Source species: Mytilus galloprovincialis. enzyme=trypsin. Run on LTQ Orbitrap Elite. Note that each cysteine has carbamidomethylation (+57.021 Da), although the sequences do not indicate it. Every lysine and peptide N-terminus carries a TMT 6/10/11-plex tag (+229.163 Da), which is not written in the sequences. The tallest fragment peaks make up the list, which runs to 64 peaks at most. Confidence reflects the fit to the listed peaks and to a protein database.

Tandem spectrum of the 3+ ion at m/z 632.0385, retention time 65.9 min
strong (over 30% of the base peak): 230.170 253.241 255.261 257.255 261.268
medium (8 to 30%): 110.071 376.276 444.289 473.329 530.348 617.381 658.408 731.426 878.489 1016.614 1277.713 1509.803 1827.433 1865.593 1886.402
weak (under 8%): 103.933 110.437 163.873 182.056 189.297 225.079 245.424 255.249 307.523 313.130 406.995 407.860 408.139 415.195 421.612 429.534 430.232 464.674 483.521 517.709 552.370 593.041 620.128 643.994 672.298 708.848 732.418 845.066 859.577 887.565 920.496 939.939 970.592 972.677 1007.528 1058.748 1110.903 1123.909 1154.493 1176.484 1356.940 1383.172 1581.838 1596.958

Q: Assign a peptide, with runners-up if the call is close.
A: KTQAEFNSGPK, 0.99

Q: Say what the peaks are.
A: 376.276 y1, 473.329 y2, 530.348 y3, 617.381 y4, 731.426 y5, 878.489 y6, 1007.528 y7, 887.565 b4, 444.289 b4^2+, 1016.614 b5, 1277.713 b7, 859.577 a4, 230.170 whole tag

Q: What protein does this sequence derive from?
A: Adaptin ear-binding coat-associated protein 1/2 (MGAL_10B057998, A0A8B6GGL2), residues 136 to 146.